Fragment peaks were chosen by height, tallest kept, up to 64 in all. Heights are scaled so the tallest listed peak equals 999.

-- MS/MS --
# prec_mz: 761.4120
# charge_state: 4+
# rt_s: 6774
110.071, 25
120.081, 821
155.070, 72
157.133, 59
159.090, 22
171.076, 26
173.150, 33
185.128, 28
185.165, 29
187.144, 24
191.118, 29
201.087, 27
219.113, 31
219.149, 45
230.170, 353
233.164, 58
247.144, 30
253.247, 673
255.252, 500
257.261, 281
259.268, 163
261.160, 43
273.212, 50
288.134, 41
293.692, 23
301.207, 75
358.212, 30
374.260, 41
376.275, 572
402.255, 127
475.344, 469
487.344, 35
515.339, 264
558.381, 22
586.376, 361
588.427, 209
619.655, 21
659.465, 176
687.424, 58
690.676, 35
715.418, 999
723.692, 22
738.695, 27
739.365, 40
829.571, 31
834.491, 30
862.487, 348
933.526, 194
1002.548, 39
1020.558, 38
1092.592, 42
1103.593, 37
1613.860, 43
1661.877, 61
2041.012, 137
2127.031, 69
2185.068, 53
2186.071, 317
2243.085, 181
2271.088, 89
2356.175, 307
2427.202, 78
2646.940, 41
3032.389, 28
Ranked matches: {"(tmt)-ATLAEFASTFIFVFAGEGSGLALVK(tmt) with a calcium ion in place of two protons (+37.947 Da); the site is not settled": "90%"}
Protein: Probable aquaporin TIP-type (KIW84_013311, A0A9D5GXV7) | Position in protein: 22-46 | Protein's organism: Pisum sativum
Ions assigned: {"120.081": "immonium F", "157.133": "internal-LA-CO", "185.128": "internal-LA", "191.118": "internal-FA-CO", "201.087": "internal-AE", "219.113": "internal-FA", "219.149": "internal-FV-CO", "230.170": "tag ion", "233.164": "internal-FI-CO", "247.144": "internal-FV", "261.160": "internal-FI", "273.212": "a1+", "301.207": "b1+", "374.260": "a2+", "376.275": "y1+", "402.255": "b2+", "475.344": "y2+", "487.344": "a3+", "515.339": "b3+", "558.381": "a4+", "586.376": "b4+", "588.427": "y3+", "659.465": "y4+", "687.424": "a5+", "715.418": "b5+", "829.571": "y6+", "834.491": "a6+", "862.487": "b6+", "933.526": "b7+", "1002.548": "b8-H2O+", "1020.558": "b8+", "1103.593": "b9-H2O+", "1661.877": "y14+", "2127.031": "b18+", "2243.085": "a20+", "2271.088": "b20+"}

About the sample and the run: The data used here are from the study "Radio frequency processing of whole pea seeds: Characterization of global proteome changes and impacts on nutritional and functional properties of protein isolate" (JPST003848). The sample was sourced from Lathyrus oleraceus subsp. oleraceus. Conditions of this sample: material: seed protein isolate. Protein cleavage by trypsin. Acquisition was done on Q Exactive.